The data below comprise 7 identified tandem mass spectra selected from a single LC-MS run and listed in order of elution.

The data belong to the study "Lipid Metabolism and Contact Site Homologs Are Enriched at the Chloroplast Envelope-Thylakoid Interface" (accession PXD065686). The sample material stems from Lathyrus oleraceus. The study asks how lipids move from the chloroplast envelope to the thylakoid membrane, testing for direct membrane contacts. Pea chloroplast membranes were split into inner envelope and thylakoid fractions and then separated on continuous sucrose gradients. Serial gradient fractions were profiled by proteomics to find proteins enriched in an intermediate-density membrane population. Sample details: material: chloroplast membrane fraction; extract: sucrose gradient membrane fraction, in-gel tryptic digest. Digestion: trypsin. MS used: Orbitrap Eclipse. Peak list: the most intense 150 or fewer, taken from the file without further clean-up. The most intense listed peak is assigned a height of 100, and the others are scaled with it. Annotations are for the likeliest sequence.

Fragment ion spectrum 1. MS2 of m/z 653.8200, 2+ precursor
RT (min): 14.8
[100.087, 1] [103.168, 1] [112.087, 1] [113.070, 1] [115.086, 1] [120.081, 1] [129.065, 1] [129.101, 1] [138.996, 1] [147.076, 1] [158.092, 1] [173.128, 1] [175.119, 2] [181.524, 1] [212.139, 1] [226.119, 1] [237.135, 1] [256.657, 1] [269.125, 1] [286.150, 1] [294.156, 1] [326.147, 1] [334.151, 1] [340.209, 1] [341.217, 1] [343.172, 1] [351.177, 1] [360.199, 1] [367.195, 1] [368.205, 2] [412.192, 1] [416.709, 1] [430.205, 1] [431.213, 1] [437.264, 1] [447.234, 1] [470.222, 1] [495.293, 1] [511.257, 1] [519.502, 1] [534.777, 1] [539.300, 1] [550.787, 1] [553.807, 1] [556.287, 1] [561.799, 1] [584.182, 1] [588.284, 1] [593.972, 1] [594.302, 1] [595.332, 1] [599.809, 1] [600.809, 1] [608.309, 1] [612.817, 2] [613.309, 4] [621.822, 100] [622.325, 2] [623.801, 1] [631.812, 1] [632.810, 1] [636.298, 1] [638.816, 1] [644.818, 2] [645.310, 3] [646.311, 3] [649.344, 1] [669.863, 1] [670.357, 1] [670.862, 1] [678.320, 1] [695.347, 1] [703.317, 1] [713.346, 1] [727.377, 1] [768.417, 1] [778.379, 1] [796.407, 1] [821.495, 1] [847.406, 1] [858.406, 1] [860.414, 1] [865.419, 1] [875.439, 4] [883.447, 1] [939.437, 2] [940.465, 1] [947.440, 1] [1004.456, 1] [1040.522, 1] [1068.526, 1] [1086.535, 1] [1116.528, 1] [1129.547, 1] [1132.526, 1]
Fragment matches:
imm. R-NH3	112.087
imm. F	120.081
y1-NH3	158.092
y1	175.119
y2-NH3	286.150
a4	340.209
y3-NH3	343.172
b4-NH3	351.177
y3	360.199
b4	368.205
y4-NH3	430.205
y4	447.234
y8++	470.222
y10-NH3++	588.284
y5	594.302
parent-CH4SO++	621.822
parent-CH4SO++ 13C	622.325
parent-H2O++	644.818
parent-NH3++	645.310
b7-CH4SO	649.344
y6-NH3	678.320
y6	695.347
b7	713.346
y7-CH4SO	778.379
b8-CH4SO	796.407
b8	860.414
y8-CH4SO	875.439
b9-CH4SO	883.447
y8	939.437
b10-CH4SO	940.465
b9	947.440
b10	1004.456
b11-CH4SO	1068.526
b11	1132.526
Assignment: GGPRPM[Oxidation]TFSGQR, probable
Chemical formula: C54H87N19O17S
Backbone bonds with an ion: 7 of 11
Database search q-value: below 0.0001
From protein: peptidylprolyl isomerase (KIW84_036278, A0A9D4Y465)
Taxon: Pisum sativum

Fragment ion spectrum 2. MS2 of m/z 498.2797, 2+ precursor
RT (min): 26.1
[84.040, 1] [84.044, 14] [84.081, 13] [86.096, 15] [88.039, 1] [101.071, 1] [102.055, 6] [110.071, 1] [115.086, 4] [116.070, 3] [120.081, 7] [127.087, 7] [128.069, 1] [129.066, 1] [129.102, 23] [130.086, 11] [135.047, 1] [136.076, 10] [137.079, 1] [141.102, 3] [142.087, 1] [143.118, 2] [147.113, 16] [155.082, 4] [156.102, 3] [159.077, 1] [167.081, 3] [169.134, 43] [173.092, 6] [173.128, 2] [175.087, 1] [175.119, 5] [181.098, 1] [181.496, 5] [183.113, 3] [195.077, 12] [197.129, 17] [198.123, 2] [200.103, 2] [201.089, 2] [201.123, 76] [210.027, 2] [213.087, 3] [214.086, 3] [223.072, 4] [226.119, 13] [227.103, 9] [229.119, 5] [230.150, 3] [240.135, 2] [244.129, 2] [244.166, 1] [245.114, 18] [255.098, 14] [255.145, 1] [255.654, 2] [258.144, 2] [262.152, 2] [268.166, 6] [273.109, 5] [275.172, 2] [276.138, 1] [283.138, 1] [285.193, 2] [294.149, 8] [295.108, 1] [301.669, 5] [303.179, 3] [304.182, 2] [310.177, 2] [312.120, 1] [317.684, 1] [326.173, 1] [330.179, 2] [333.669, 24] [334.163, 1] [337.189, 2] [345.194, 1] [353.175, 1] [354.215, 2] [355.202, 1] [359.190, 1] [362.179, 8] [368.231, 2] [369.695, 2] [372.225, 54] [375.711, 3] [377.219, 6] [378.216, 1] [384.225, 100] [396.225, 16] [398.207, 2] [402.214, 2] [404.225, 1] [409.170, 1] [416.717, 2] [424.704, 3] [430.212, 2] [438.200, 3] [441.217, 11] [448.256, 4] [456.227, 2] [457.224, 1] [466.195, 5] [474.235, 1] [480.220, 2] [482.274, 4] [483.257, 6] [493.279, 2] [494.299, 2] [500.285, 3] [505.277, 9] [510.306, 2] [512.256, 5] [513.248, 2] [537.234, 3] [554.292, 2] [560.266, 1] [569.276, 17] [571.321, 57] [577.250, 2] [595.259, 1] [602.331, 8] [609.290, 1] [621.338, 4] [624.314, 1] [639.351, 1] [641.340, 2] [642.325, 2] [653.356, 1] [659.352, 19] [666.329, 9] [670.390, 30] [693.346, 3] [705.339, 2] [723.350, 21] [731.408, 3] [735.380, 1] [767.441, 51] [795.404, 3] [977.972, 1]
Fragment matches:
imm. Q-NH3	84.044
imm. K-NH3	84.081
imm. L/I	86.096
a1	88.039
imm. Q	101.071
y1-H2O	129.102
y1-NH3	130.086
y1	147.113
int. PV-CO	169.134
int. PV	197.129
int. QP-CO	198.123
int. AQ	200.103
a2	201.123
int. QP	226.119
b2	229.119
y2-NH3	258.144
int. PVA	268.166
y2	275.172
b3	326.173
y3-H2O	354.215
y3-NH3	355.202
y3	372.225
y7-NH3++	375.711
y7++	384.225
int. PVAQ	396.225
y4-H2O	482.274
y4-NH3	483.257
int. PVAQP	493.279
y4	500.285
y5-NH3	554.292
y5	571.321
int. PVAQPQ	621.338
y6	670.390
y7	767.441
Assignment: DIPVAQPQK, confident
Chemical formula: C44H74N12O14
Backbone bonds with an ion: 7 of 8
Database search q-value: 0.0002
From protein: Vacuolar protein sorting-associated protein 13 VPS13 adaptor binding domain-containing protein (KIW84_042736, A0A9D4XGB1)
Taxon: Pisum sativum

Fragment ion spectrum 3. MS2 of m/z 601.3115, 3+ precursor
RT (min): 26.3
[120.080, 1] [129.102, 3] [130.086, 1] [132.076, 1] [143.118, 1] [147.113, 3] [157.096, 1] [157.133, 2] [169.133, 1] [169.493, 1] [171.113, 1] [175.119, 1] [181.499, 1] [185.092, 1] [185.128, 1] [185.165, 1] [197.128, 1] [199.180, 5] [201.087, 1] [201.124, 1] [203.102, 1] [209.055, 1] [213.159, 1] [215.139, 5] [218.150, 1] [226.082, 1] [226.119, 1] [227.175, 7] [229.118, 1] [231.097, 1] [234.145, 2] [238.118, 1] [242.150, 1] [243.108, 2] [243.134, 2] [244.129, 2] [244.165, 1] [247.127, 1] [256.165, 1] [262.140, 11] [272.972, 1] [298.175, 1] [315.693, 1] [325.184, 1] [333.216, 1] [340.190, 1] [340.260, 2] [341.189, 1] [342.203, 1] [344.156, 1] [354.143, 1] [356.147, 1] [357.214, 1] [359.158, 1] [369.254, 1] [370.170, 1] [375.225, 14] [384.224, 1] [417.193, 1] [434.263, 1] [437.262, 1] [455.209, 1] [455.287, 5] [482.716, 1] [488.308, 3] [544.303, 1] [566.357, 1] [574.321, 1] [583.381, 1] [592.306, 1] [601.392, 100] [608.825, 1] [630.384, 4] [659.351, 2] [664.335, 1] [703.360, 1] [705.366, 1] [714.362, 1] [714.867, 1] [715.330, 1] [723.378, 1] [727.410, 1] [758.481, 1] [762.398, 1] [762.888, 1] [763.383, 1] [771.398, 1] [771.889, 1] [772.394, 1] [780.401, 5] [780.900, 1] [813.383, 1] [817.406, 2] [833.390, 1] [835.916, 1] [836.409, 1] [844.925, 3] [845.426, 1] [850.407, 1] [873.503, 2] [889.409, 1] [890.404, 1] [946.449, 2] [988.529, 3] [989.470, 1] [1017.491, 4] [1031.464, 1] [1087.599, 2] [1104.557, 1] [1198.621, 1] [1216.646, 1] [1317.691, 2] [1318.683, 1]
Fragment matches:
y1-H2O	129.102
y1-NH3	130.086
y1	147.113
a2	215.139
y2	234.145
b2	243.134
int. PVT	298.175
y6++	315.693
y3	333.216
int. NQT	344.156
int. QTE	359.158
y4	434.263
y8++	437.262
y10++	544.303
y11++	608.825
y6	630.384
y12++	659.351
y13-NH3++	714.867
b6	715.330
y13++	723.378
y7	758.481
y14-H2O++	771.398
y14-NH3++	771.889
y14-NH3++ 13C	772.394
y14++	780.401
y14++ 13C	780.900
y15-H2O++	835.916
y15++	844.925
y15++ 13C	845.426
y8	873.503
y9	988.529
y10	1087.599
y11-H2O	1198.621
y11	1216.646
y12	1317.691
y12 13C	1318.683
Assignment: IENQTEVDDKPVTVSK, confident
Chemical formula: C76H128N20O30
Backbone bonds with an ion: 14 of 15
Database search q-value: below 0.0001
From protein: methionine--tRNA ligase (KIW84_066352, A0A9D4WFJ1)
Taxon: Pisum sativum
Probably mixed in: ALAENEGEGLAK [z=2] - b2 185.128, y2 218.150, b3 256.165, y6 574.321, y7 703.360, y8 817.406, y9 946.449, y10 1017.491

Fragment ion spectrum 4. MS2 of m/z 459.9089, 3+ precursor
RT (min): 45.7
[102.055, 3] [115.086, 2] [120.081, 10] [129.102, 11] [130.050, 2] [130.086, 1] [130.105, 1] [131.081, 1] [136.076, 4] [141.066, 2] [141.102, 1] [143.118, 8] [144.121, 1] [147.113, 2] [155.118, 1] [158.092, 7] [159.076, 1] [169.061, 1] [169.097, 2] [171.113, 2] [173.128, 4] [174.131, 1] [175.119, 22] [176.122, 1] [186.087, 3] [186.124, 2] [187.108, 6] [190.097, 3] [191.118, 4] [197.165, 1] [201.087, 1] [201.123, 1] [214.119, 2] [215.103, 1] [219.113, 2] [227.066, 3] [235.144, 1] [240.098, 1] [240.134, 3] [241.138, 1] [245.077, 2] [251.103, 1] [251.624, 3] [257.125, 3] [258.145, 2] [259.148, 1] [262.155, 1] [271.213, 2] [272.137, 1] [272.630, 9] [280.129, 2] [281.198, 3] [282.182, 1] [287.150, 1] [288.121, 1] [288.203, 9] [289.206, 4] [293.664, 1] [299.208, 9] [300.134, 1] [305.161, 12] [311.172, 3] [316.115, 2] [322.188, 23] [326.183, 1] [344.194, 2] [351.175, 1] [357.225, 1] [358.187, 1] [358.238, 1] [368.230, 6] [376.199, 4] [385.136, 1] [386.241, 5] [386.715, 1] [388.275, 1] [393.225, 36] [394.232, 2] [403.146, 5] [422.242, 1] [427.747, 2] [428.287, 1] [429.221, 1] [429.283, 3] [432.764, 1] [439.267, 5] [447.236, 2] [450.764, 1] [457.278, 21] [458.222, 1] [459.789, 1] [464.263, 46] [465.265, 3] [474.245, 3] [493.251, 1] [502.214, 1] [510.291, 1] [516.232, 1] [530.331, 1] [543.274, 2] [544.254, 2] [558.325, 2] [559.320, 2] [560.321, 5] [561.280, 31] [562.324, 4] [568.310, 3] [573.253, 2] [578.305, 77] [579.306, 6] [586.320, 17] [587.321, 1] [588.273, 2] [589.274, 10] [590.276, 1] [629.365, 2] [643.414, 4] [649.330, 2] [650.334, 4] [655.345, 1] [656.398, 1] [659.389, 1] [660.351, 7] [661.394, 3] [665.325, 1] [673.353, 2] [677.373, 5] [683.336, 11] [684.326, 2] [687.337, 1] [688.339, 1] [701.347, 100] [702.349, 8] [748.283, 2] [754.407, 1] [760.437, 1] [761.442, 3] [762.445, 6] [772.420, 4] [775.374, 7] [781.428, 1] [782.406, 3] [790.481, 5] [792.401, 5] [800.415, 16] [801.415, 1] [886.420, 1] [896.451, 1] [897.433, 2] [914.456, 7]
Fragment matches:
imm. E	102.055
imm. F	120.081
int. SA-CO	131.081
int. SA-H2O	141.066
b3-H2O++	141.102
int. GI-CO	143.118
int. GI-CO 13C	144.121
y1-NH3	158.092
int. SA	159.076
b2-NH3	169.097
int. GI	171.113
int. IS-CO	173.128
y1	175.119
y1 13C	176.122
int. NA	186.087
b2	186.124
int. DV-CO	187.108
int. AF-CO	191.118
int. AE	201.087
int. IS	201.123
int. VN	214.119
int. DV	215.103
int. AF	219.113
int. ED-H2O	227.066
int. GIS-H2O	240.134
int. GIS-H2O 13C	241.138
int. ED	245.077
int. NAA	257.125
int. GIS	258.145
a3	271.213
b3-H2O	281.198
b3-NH3	282.182
int. SAE	288.121
b6++	293.664
b3	299.208
y2-NH3	305.161
int. AED	316.115
y2	322.188
b7++	351.175
b4-H2O	368.230
y3-NH3	376.199
b4	386.241
y3	393.225
y3 13C	394.232
int. SAED	403.146
a5	429.283
b5-H2O	439.267
y4-NH3	447.236
b5	457.278
y4	464.263
y4 13C	465.265
b10++	493.251
a6	558.325
y5-NH3	561.280
b6-H2O	568.310
y5	578.305
y5 13C	579.306
b6	586.320
b6 13C	587.321
y6-NH3	660.351
a7	673.353
y6	677.373
b7-H2O	683.336
b7-NH3	684.326
b7	701.347
b7 13C	702.349
a8	772.420
y7-NH3	775.374
b8-H2O	782.406
y7	792.401
b8	800.415
b8 13C	801.415
b9-H2O	896.451
b9-NH3	897.433
b9	914.456
Assignment: KGISAEDVNAAFR, confident
Chemical formula: C59H96N18O20
Backbone bonds with an ion: 11 of 12
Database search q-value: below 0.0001

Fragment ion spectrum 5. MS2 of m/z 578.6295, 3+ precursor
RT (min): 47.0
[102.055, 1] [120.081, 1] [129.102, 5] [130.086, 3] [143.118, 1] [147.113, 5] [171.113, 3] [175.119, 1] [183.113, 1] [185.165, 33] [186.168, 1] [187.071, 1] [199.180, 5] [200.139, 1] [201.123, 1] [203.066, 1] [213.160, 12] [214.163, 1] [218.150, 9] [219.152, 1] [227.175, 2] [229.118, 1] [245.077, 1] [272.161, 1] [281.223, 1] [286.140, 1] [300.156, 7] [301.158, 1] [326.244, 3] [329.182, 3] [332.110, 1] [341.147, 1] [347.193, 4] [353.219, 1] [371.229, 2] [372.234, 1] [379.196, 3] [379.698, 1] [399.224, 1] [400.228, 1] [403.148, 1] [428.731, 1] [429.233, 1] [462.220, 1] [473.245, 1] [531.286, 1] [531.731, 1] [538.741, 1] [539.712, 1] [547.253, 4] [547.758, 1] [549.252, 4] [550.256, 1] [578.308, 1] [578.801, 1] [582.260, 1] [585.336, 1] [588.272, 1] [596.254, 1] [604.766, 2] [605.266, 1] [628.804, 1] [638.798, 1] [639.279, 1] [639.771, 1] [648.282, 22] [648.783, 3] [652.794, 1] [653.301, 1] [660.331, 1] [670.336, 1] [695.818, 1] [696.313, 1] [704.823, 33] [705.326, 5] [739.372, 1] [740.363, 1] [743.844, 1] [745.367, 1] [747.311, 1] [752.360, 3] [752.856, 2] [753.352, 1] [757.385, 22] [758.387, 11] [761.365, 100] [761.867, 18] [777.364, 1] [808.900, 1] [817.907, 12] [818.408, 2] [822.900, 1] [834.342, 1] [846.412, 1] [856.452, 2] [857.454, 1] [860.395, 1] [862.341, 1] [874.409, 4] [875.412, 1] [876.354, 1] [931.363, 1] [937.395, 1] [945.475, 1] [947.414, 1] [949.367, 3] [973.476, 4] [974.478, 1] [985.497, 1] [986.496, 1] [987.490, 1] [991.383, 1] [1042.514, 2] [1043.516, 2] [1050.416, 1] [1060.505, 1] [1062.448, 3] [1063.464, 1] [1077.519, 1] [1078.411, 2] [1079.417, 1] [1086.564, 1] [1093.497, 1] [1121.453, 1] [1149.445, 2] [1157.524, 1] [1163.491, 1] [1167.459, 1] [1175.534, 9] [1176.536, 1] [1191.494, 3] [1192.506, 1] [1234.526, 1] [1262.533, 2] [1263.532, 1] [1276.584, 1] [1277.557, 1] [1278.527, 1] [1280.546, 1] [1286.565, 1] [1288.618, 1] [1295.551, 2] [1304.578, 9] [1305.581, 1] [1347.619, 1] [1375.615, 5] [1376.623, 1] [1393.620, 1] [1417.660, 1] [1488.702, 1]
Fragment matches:
imm. E	102.055
y1-H2O	129.102
y1-NH3	130.086
y1	147.113
a2	185.165
a2 13C	186.168
int. IL-CO	199.180
y2-H2O	200.139
y2-NH3	201.123
int. SD	203.066
b2	213.160
b2 13C	214.163
y2	218.150
y2 13C	219.152
int. IL	227.175
int. EV	229.118
int. DE	245.077
b3	326.244
y3-H2O	329.182
int. SDE	332.110
y3	347.193
int. SDEA	403.148
int. LLSD	429.233
y4	462.220
y9-NH3++	538.741
y9++	547.253
y9++ 13C	547.758
y5	549.252
y5 13C	550.256
y10-NH3++	596.254
y10++	604.766
y10++ 13C	605.266
y11-H2O++	639.279
y11-NH3++	639.771
y11++	648.282
y11++ 13C	648.783
y12-H2O++	695.818
y12++	704.823
y12++ 13C	705.326
y13-H2O++	752.360
y13-H2O++ 13C	752.856
y13-H2O++ 13C2	753.352
y13++	761.365
y13++ 13C	761.867
y7	777.364
y14-H2O++	808.900
y14++	817.907
y14++ 13C	818.408
y8	937.395
b9	1086.564
y9	1093.497
y10-NH3	1191.494
y10-NH3 13C	1192.506
y11-NH3	1278.527
y11	1295.551
Assignment: VILLSDRC[Carbamidomethyl]EVSDEAK, confident
Chemical formula: C72H124N20O27S
Backbone bonds with an ion: 14 of 14
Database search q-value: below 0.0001
From protein: Plastid division regulator MinE (KIW84_023729, A0A9D5BC48)
Taxon: Pisum sativum
Probably mixed in: LGEVPENLER [z=2] - b2 171.113, y1 175.119, b3 300.156, b4 399.224, y4 531.286, y5 660.331, y6 757.385, y7 856.452, y8 985.497, y9 1042.514

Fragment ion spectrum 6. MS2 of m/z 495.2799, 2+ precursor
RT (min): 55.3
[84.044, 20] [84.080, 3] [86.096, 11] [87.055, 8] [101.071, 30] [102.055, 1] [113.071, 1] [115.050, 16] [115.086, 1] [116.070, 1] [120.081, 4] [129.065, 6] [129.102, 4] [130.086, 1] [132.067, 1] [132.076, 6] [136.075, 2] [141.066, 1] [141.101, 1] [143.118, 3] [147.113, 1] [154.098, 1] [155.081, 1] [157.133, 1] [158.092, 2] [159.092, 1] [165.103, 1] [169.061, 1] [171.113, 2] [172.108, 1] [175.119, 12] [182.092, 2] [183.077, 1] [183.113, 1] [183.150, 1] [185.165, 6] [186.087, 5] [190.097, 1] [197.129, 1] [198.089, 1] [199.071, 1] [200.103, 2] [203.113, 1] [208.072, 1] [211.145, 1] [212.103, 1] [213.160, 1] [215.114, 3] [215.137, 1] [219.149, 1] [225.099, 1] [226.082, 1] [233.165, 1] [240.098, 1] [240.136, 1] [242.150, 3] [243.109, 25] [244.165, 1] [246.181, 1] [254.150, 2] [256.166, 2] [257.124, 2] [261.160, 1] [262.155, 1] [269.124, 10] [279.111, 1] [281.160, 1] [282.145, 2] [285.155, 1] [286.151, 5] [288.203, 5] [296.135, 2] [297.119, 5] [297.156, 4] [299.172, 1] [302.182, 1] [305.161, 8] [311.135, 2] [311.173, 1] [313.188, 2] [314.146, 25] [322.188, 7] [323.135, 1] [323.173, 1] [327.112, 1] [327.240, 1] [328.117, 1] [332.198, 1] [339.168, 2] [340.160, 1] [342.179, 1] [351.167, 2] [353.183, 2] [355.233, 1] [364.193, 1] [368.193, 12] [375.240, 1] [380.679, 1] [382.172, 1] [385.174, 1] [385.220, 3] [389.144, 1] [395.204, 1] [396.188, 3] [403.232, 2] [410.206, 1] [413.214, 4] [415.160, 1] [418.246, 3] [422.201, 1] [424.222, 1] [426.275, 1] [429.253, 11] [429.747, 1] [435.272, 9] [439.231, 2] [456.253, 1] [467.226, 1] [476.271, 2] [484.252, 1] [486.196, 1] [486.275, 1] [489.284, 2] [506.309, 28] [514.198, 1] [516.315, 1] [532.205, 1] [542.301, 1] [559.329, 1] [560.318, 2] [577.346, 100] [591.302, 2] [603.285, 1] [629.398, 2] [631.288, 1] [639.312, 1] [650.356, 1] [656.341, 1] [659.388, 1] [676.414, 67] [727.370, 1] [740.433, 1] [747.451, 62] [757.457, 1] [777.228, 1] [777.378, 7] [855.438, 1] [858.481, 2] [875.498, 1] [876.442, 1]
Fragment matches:
imm. Q-NH3	84.044
imm. L/I	86.096
a2	87.055
imm. Q	101.071
b2	115.050
imm. F	120.081
int. AV-CO	143.118
y1-NH3	158.092
int. AV	171.113
int. QA-CO	172.108
y1	175.119
int. GQ	186.087
int. QA	200.103
a3	215.114
b3-H2O	225.099
b3-NH3	226.082
int. LF-CO	233.165
int. AVA	242.150
b3	243.109
int. AAL	256.166
int. GQA	257.124
int. LF	261.160
a4	286.151
b4-H2O	296.135
b4-NH3	297.119
int. QAV	299.172
y2-NH3	305.161
int. AVAA	313.188
b4	314.146
y2	322.188
int. ALF	332.198
int. VAAL	355.233
a5	385.220
b5-H2O	395.204
b5-NH3	396.188
int. AALF	403.232
b5	413.214
y3-NH3	418.246
y8-NH3++	429.747
y3	435.272
a6	456.253
b6-NH3	467.226
b6	484.252
parent-H2O++	486.275
y4-NH3	489.284
y4	506.309
y5-NH3	560.318
y5	577.346
b8-H2O	650.356
y6-NH3	659.388
y6	676.414
y7	747.451
y8-NH3	858.481
Assignment: GGQAVAALFR, confident
Chemical formula: C44H72N14O12
Backbone bonds with an ion: 8 of 9
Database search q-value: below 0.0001
From protein: PROP1-like PPR domain-containing protein (KIW84_074136, A0A9D4ZY80)
Taxon: Pisum sativum

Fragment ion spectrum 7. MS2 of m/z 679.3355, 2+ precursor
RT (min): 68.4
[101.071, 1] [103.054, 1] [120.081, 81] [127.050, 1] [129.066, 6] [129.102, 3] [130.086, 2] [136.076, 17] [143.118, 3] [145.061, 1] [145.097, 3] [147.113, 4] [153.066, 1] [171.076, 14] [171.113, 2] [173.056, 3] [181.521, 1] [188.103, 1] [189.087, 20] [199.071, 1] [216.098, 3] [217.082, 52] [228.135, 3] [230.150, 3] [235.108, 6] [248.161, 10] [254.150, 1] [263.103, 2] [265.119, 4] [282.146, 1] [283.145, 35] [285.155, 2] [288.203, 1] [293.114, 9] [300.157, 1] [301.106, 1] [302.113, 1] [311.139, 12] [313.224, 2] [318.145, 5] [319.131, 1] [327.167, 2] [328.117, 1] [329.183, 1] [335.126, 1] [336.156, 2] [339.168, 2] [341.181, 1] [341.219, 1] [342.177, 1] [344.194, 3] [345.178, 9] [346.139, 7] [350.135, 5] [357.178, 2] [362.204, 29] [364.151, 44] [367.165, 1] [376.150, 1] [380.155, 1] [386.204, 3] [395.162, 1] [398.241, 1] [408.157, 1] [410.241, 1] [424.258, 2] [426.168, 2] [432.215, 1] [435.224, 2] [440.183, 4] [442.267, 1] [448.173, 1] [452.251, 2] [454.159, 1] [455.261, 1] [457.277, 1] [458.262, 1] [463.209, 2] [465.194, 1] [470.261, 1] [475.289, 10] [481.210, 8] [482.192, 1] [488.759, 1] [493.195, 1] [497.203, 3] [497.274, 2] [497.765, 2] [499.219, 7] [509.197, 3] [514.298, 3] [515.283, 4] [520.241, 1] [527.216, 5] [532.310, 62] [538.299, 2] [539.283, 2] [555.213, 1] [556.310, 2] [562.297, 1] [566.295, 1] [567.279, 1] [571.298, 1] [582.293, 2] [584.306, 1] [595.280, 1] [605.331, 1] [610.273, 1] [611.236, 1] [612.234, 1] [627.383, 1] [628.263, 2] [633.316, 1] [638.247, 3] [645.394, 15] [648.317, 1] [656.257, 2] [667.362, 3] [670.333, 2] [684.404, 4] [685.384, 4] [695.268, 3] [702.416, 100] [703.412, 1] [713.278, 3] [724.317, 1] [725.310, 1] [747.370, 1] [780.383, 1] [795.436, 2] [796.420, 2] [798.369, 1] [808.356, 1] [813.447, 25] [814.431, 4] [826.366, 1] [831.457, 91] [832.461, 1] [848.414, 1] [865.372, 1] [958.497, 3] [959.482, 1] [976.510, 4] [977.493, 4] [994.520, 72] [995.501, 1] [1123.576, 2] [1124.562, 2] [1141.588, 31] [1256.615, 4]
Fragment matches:
imm. F	120.081
y1-H2O	129.102
y1-NH3	130.086
imm. Y	136.076
int. GI-CO	143.118
y1	147.113
int. GI	171.113
int. NT-CO	188.103
a2	189.087
b2-H2O	199.071
int. NT	216.098
b2	217.082
int. LN	228.135
y2-H2O	230.150
int. DF-CO	235.108
y2	248.161
int. DF	263.103
int. YE-CO	265.119
int. EGI-H2O	282.146
int. FY-CO	283.145
int. GLN	285.155
int. YE	293.114
int. EGI	300.157
int. FY	311.139
int. LNT	329.183
a3	336.156
int. GIGL	341.219
y3-H2O	344.194
y3-NH3	345.178
b3-H2O	346.139
int. YEG	350.135
int. EGIG	357.178
y3	362.204
b3	364.151
int. GLNT	386.204
int. IGLN	398.241
int. DFY	426.168
int. FYE	440.183
y4-H2O	457.277
y4-NH3	458.262
y4	475.289
y9-H2O++	488.759
int. FYEG	497.203
y9++	497.765
a4	499.219
y5-H2O	514.298
y5-NH3	515.283
b4	527.216
y5	532.310
int. DFYE	555.213
y10-H2O++	562.297
y10++	571.298
y6-H2O	627.383
a5	628.263
b5-H2O	638.247
y6	645.394
b5	656.257
parent-H2O++	670.333
y7-H2O	684.404
y7-NH3	685.384
b6-H2O	695.268
y7	702.416
b6	713.278
a7	798.369
b7-H2O	808.356
y8-H2O	813.447
y8-NH3	814.431
b7	826.366
y8	831.457
y8 13C	832.461
b8-H2O	865.372
y9-H2O	976.510
y9-NH3	977.493
y9	994.520
y10-H2O	1123.576
y10-NH3	1124.562
y10	1141.588
y11	1256.615
Assignment: TDFYEGIGLNTK, confident
Chemical formula: C61H92N14O21
Backbone bonds with an ion: 11 of 11
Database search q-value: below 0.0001
From protein: magnesium-protoporphyrin IX monomethyl ester (oxidative) cyclase (KIW84_032779, A0A9D4XUV2)
Taxon: Pisum sativum